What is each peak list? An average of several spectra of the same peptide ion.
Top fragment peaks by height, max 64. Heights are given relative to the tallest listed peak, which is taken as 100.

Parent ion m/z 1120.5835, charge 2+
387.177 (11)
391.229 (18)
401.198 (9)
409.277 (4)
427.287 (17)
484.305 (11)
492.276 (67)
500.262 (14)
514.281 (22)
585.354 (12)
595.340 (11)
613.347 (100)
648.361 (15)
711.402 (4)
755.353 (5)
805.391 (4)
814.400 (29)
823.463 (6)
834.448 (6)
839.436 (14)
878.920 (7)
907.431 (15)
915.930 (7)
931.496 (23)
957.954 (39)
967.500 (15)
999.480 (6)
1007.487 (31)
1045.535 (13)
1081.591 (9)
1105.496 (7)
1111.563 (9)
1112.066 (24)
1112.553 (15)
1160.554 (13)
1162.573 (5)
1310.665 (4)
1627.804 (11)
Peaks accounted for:
- y3 +PFK, 391.229
- y4 +T, 492.276
- y6 +GV, 648.361
- y7 +W, 834.448
- y8 +P, 931.496
- y9 +N, 1045.535
- y10 +D, 1160.554
- y14, 1627.804
- y14^2+, 814.400
- y15^2+ +E, 878.920
- y16^2+ +G, 907.431
- y17^2+ +T, 957.954
- y18^2+ +V, 1007.487
- b4, 427.287
- b5 +G, 484.305
- b6 +E, 613.347
- b8 +PE, 839.436
- b9 +Q, 967.500
- y14-H2O^2+, 805.391
- b4-H2O, 409.277
- b6-H2O, 595.340
- a6, 585.354
- prec-H2O^2+, 1111.563
- prec-NH3^2+, 1112.066
- internal-VTGE, 387.177
- prec-NH3^2+ 13C, 1112.553
Sequences that fit:
#1 LIVTGEPEQLDNPWGVTPFK (prob. 99%)
Mods: none
Calculated mass: 2239.1525 Da
Explained intensity: 85%

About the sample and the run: Taxonomy: Zea mays. Fragmentation mode: CID.